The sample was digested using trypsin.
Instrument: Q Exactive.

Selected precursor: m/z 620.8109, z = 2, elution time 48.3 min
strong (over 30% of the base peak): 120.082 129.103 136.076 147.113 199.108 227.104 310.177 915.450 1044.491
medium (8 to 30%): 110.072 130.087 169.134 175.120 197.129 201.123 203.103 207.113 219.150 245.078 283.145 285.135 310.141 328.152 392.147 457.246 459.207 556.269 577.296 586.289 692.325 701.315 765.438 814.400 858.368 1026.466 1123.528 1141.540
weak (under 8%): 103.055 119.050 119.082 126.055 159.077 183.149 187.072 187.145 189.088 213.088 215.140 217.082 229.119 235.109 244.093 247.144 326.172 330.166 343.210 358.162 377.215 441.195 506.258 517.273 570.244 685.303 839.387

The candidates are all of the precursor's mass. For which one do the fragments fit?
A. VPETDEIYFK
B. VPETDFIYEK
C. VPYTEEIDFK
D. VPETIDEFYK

Best fit: D
Ion types: b and y; matched: 8 for A, 7 for B, 5 for C and 11 for D.

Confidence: 99%
Ions assigned: 120.082 = Imm-F, 136.076 = Imm-Y, 199.108 = int. PE-CO, 915.450 = y7, 227.104 = int. PE, 1044.491 = y8, 129.103 = y1-H2O, 310.177 = y2, 147.113 = y1, 701.315 = y5, 1141.540 = y9, 328.152 = int. PET, 130.087 = y1-NH3, 169.134 = a2, 457.246 = y3, 586.289 = y4, 814.400 = y6, 245.078 = int. DE, 392.147 = int. DEF, 1123.528 = y9-H2O, 201.123 = int. ID-CO, 459.207 = int. ETID, 197.129 = b2, 310.141 = int. PET-H2O, 187.145 = int. TI-CO, 358.162 = int. IDE, 326.172 = b3, 330.166 = int. TID, 215.140 = int. TI, 685.303 = int. PETIDE, 217.082 = int. DE-CO, 229.119 = int. ID
Likely co-fragmented peptide: FHGC[+57.0215]GLGEYFDAETTR (3+, m/z 620.61): 175.120 = y1, 285.135 = b2, 377.215 = y3, 506.258 = y4, 577.296 = y5, 692.325 = y6, 839.387 = y7